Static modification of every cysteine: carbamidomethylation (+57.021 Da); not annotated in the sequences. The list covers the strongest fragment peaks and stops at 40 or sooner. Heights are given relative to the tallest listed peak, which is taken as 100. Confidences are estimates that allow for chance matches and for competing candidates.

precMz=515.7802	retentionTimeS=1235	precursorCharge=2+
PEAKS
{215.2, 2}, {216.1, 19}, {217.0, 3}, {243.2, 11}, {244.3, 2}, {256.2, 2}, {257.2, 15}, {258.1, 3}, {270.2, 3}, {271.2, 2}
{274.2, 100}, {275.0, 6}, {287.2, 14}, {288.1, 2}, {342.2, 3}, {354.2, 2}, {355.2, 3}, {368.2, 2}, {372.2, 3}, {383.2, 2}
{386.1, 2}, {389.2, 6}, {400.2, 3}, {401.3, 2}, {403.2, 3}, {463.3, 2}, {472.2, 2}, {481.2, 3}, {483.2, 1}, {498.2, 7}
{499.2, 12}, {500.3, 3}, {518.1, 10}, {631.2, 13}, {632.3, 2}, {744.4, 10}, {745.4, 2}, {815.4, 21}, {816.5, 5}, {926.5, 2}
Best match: SQALIENQK, 99%
Molecular formula: C43H75N13O16; Explained intensity: 41%; Species: Bacillus subtilis; Precursor neutral mass: 1029.546 Da; Order not fixed by the main ion series: N7-K9
Assigned peaks: b2 (216.1), y2-H2O (257.2), b3-NH3 (270.2), b3 (287.2), y3 (389.2), b4 (400.2), y8++ (472.2), y4 (518.1), y5 (631.2), y5 13C (632.3), y6 (744.4), y6 13C (745.4), y7 (815.4), y7 13C (816.5), y8-NH3 (926.5)

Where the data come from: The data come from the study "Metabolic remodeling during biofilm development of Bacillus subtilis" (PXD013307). The sample was sourced from Bacillus subtilis subsp. subtilis NCIB 3610 = ATCC 6051 = DSM 10. Sample details: strain: NCIB 3610; material: pellicle biofilm cells; time: 28 h. Digestion of the proteins employed trypsin. These are HCD spectra. The fragment scans are low resolution (about ±0.5 m/z).